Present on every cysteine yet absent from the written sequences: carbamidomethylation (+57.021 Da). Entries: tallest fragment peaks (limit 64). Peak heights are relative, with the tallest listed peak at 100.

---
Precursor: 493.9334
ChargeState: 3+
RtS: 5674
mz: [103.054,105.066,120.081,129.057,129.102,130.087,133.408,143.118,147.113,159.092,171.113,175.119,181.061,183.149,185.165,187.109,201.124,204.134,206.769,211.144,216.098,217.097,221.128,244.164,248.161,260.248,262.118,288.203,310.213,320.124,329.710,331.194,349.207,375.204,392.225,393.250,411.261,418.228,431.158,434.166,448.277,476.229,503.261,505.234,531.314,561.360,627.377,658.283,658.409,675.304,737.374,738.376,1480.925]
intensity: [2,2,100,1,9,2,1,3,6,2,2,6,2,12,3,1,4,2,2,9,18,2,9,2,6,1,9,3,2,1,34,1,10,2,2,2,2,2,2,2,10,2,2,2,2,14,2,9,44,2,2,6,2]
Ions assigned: imm F at 120.081, y1-18 at 129.102, y1-17 at 130.087, y1 at 147.113, int PL-28 at 183.149, int VT at 201.124, int PL at 211.144, y2 at 248.161, b2 at 262.118, int PLV at 310.213, int DGF at 320.124, y6^2 at 329.710, y3-18 at 331.194, y3 at 349.207, b3 at 375.204, int PLVT at 411.261, y4 at 448.277, b4 at 503.261, y5 at 561.360, b6-17 at 658.283, y6 at 658.409, b6 at 675.304
Possible peptides:
1. FNLQDGFPLVTTK [confident]
Formula: C69H106N16O20 | Mass error: +1.0 ppm | Share of listed intensity explained: 75% | Bonds covered: 10 of 12 | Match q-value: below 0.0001 | From protein: Thymidylate synthase (thyA, P0A886)

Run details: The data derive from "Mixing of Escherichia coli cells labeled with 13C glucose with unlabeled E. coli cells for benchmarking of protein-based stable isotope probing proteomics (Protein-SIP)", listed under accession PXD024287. Sample origin: Escherichia coli. Sample conditions: strain: K-12; material: cell pellet; medium: M9 minimal medium with glucose. Digestion of the proteins employed trypsin. Instrument: Q Exactive Plus, HCD.